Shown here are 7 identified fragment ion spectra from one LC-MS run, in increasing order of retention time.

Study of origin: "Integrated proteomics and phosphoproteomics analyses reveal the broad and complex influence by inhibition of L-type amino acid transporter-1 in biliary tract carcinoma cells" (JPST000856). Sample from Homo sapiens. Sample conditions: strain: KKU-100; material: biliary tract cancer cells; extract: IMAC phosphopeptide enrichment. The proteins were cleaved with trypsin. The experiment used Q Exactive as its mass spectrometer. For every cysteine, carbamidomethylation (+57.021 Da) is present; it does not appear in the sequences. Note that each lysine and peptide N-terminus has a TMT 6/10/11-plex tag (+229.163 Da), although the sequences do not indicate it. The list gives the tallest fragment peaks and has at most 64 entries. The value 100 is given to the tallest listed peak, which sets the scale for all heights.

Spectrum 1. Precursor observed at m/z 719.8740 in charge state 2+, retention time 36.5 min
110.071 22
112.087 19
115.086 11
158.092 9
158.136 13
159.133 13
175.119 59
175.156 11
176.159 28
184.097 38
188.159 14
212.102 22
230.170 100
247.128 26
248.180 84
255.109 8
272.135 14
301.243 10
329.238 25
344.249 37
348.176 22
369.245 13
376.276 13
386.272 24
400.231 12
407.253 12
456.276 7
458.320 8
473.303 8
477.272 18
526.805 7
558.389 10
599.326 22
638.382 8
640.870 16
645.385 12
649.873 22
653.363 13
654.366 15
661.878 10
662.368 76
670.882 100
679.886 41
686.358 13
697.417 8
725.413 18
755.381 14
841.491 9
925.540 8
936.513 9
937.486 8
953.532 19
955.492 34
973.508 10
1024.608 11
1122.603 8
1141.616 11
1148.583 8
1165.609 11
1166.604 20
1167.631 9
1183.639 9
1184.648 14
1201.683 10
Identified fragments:
y1	175.119
y5	599.326
y6	686.358
b1	386.272
b2	473.303
y1-NH3	158.092
y2-NH3	272.135
y7-H3PO4	755.381
y9-H3PO4	955.492
b2-NH3	456.276
b7-H3PO4	953.532
b7-H3PO4²⁺	477.272
b8-H3PO4²⁺	526.805
a3	558.389
precursor-H3PO4²⁺	670.882
R-NH3 immonium	112.087
tag ion	230.170
Proposed sequence: RSIS[+79.9663]SPNVNR
Posterior probability: 0.90
Close rivals: RSISS[+79.9663]PNVNR - 0.10
Too few site-determining ions to place the modification firmly.
Error: +2.9 ppm; Share of listed intensity explained: 36%; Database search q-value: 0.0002; Source protein: Kinesin-like protein KIF13B (KIF13B, Q9NQT8); Location: 1378-1387; Order not shown by the fragments: I3-S4, P6-N9

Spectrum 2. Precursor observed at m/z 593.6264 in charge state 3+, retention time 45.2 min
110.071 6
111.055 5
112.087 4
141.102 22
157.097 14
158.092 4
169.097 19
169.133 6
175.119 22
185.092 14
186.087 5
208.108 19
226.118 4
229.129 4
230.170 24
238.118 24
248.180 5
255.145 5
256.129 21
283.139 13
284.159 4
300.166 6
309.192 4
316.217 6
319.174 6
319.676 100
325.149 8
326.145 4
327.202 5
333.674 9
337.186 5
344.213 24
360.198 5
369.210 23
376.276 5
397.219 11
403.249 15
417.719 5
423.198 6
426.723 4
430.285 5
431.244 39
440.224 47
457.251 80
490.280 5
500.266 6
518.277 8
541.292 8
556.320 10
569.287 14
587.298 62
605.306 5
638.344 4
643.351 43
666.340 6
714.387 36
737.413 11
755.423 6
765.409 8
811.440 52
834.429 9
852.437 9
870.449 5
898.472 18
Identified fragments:
y1	175.119
y3	360.198
y4	457.251
y4²⁺	229.129
y5	556.320
y6	643.351
y7	714.387
y8	811.440
y9	898.472
b1	344.213
b2	431.244
b3	518.277
y1-NH3	158.092
y4-NH3	440.224
y8-H2O²⁺	397.219
b3-H2O	500.266
b4-H3PO4	587.298
b7-H3PO4	870.449
a1	316.217
a2	403.249
a3	490.280
internal-PA-CO	141.102
internal-SP-CO	157.097
internal-PA	169.097
internal-SP	185.092
internal-GQ	186.087
internal-SPA-H2O	238.118
internal-SPA	256.129
internal-PGQ	283.139
internal-PVS	284.159
R-NH3 immonium	112.087
tag ion	230.170
Proposed sequence: NSSS[+79.9663]PVSPASVPGQR
Posterior probability: 0.85
Close rivals: NSSSPVS[+79.9663]PASVPGQR - 0.10
Too few site-determining ions to place the modification firmly.
Error: +0.6 ppm; Share of listed intensity explained: 67%; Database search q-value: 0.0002; Source protein: Probable E3 ubiquitin-protein ligase IRF2BPL (IRF2BPL, Q9H1B7); Location: 656-670; Order not shown by the fragments: S4-V6, G13-Q14

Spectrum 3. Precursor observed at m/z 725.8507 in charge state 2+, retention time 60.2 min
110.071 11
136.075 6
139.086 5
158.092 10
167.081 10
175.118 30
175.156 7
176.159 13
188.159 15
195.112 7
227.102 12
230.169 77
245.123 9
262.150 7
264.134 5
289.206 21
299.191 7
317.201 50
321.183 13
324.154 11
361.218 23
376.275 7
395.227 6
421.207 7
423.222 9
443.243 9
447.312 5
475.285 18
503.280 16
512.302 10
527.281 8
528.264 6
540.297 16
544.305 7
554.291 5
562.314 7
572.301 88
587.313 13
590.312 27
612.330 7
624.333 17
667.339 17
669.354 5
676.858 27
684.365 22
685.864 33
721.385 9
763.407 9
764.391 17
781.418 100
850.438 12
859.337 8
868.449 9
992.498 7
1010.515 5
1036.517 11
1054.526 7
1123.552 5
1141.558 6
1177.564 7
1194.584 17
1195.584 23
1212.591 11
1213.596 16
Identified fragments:
y1	175.118
y2	262.150
y3	361.218
y5	587.313
y6	684.365
y7	781.418
b1	317.201
b2	503.280
y1-NH3	158.092
y2-NH3	245.123
y6-NH3	667.339
y7-H2O	763.407
y7-NH3	764.391
y8-H3PO4	850.438
y9-H3PO4	1036.517
b3-H3PO4	572.301
b4-H3PO4	669.354
b7-H3PO4	992.498
a1	289.206
a2	475.285
precursor-H3PO4²⁺	676.858
internal-PP	195.112
internal-PE	227.102
internal-PPE	324.154
internal-PPPE	421.207
internal-PPEV	423.222
tag ion	230.169
Proposed sequence: SWS[+79.9663]PPPEVSR
Posterior probability: 0.99
Error: +0.8 ppm; Share of listed intensity explained: 62%; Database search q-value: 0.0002; Source protein: Acetyl-coenzyme A synthetase, cytoplasmic (ACSS2, Q9NR19); Location: 28-37; Order not shown by the fragments: P6-E7

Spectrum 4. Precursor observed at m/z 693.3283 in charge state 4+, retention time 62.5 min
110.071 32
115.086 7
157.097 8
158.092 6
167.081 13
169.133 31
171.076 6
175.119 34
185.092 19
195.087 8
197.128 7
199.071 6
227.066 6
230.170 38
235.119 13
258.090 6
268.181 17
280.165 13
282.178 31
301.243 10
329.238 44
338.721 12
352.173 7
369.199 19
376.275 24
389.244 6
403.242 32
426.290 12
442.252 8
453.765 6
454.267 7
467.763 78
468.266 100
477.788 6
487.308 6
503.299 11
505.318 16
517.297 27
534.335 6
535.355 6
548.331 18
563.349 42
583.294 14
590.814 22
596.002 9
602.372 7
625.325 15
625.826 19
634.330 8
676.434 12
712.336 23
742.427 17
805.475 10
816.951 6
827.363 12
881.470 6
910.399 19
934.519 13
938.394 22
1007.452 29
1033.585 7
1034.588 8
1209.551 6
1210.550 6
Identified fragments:
y1	175.119
y3	369.199
y4	468.266
y5	583.294
y6	712.336
y7	827.363
b1	329.238
b2	426.290
b3	563.349
b3²⁺	282.178
b4	676.434
b4²⁺	338.721
b5	805.475
b5²⁺	403.242
b6	934.519
b6²⁺	467.763
b7	1033.585
b7²⁺	517.297
b8²⁺	590.814
b9²⁺	634.330
y1-NH3	158.092
y3-NH3	352.173
y8-H3PO4	910.399
y9-H3PO4	1007.452
y11-H3PO4	1209.551
b9-H2O²⁺	625.325
a1	301.243
a3	535.355
internal-VG	157.097
internal-SP-H2O	167.081
internal-PV-CO	169.133
internal-SP	185.092
internal-GH	195.087
internal-PV	197.128
internal-PH	235.119
H immonium	110.071
tag ion	230.170
b9-H2O²⁺+i	625.826
b7+i	1034.588
y11-H3PO4+i	1210.550
Proposed sequence: VPHLEEVM[+15.9949]SPVTTPT[+79.9663]DEDVGHR
Posterior probability: 0.90
Close rivals: VPHLEEVM[+15.9949]SPVTT[+79.9663]PTDEDVGHR - 0.05
Too few site-determining ions to place the modification firmly.
Error: -1.5 ppm; Share of listed intensity explained: 78%; Source protein: Protein Aster-B (GRAMD1B, Q3KR37); Location: 573-594; Order not shown by the fragments: P10-T15, G20-H21

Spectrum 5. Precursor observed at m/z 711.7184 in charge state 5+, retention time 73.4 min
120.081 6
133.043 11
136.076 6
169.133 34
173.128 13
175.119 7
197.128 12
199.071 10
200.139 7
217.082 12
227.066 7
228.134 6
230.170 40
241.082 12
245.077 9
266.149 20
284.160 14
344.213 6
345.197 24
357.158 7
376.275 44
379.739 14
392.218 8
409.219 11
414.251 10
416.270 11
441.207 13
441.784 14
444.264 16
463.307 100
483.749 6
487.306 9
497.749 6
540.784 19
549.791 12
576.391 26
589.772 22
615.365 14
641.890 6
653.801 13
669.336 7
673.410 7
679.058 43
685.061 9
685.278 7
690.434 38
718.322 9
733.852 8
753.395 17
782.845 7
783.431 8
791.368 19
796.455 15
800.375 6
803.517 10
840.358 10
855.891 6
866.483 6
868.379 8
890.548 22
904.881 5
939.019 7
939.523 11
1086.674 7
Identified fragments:
y1	376.275
y2	463.307
y3	576.391
y4	690.434
y5	803.517
y6	890.548
y8	1086.674
b1	344.213
b5²⁺	441.207
b6²⁺	497.749
y4-NH3	673.410
b5-H3PO4	783.431
b5-H3PO4²⁺	392.218
b8-H3PO4²⁺	589.772
b9-H3PO4²⁺	653.801
b10-H3PO4²⁺	718.322
b11-H3PO4²⁺	782.845
b12-H3PO4²⁺	840.358
b13-H3PO4²⁺	904.881
internal-PVS-H2O	266.149
internal-PVS	284.160
internal-CPV	357.158
C(cam) immonium	133.043
tag ion	230.170
Proposed sequence: NVRS[+79.9663]DIS[+79.9663]DQEEDEESEGCPVSINLSK
Posterior probability: 0.99
Error: -0.5 ppm; Share of listed intensity explained: 49%; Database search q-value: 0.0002; Source protein: Pericentriolar material 1 protein (PCM1, Q15154); Location: 1762-1787; Order not shown by the fragments: V2-D5, S7-C18, P19-V20

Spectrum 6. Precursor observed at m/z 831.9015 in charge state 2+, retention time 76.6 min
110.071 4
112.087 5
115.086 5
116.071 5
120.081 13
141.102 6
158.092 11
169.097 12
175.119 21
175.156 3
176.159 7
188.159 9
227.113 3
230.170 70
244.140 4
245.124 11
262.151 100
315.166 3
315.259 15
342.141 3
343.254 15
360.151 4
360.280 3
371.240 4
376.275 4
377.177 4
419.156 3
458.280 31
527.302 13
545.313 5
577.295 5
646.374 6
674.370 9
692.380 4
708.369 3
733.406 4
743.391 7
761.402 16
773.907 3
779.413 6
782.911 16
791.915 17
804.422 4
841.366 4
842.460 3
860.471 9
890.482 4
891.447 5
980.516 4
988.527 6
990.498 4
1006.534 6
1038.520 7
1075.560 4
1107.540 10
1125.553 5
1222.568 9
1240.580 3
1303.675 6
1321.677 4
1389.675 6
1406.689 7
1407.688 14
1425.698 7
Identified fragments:
y1	175.119
y2	262.151
y3	377.177
y5	577.295
y7	804.422
y8	891.447
y9	1038.520
b1	343.254
b2	458.280
y1-NH3	158.092
y2-H2O	244.140
y2-NH3	245.124
y3-NH3	360.151
y10-H3PO4	1107.540
y11-H3PO4	1222.568
b3-H3PO4	527.302
b4-H3PO4	674.370
b5-H3PO4	761.402
b5-H2O	841.366
b6-H3PO4	860.471
b7-H3PO4	988.527
b8-H3PO4	1075.560
b10-H3PO4	1303.675
a1	315.259
precursor-H3PO4²⁺	782.911
internal-SVQ	315.166
R-NH3 immonium	112.087
F immonium	120.081
tag ion	230.170
Proposed sequence: IDS[+79.9663]FSVQSLDSR
Posterior probability: 0.95
Error: +1.2 ppm; Share of listed intensity explained: 69%; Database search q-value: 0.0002; Source protein: TATA element modulatory factor (TMF1, P82094); Location: 326-337; Order not shown by the fragments: V6-Q7, S8-L9

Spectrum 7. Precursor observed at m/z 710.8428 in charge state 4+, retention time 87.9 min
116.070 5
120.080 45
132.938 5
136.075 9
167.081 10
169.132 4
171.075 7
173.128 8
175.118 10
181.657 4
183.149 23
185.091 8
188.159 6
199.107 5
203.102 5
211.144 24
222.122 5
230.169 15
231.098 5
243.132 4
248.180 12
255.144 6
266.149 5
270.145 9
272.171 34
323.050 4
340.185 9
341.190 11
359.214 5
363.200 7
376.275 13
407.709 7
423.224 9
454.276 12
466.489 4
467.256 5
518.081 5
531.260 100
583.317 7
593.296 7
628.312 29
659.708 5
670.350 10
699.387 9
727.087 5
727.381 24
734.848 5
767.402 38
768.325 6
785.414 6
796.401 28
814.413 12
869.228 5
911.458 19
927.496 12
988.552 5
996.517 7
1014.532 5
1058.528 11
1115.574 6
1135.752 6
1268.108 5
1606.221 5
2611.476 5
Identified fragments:
y1	175.118
y2	272.171
y6	768.325
b1	359.214
b3	531.260
b4	628.312
b5	727.381
b6	814.413
b7	927.496
b8	1014.532
b9	1115.574
y2-NH3	255.144
y3-H3PO4	341.190
y4-H3PO4	454.276
y5-H3PO4	583.317
y6-H3PO4	670.350
y7-H3PO4	767.402
y9-H3PO4	911.458
y10-H3PO4	1058.528
b6-H2O	796.401
b8-H2O	996.517
a5	699.387
internal-SP-H2O	167.081
internal-PL-CO	183.149
internal-SP	185.091
internal-TP	199.107
internal-ET-CO	203.102
internal-PL	211.144
internal-ET	231.098
internal-LE	243.132
internal-PLE	340.185
F immonium	120.080
tag ion	230.169
Proposed sequence: EGDPVSLSTPLETEFGSPSELS[+79.9663]PR
Posterior probability: 0.99
Error: +1.9 ppm; Share of listed intensity explained: 74%; Source protein: Telomerase Cajal body protein 1 (WRAP53, Q9BUR4); Location: 69-92; Order not shown by the fragments: G2-D3, P10-P18, S19-S22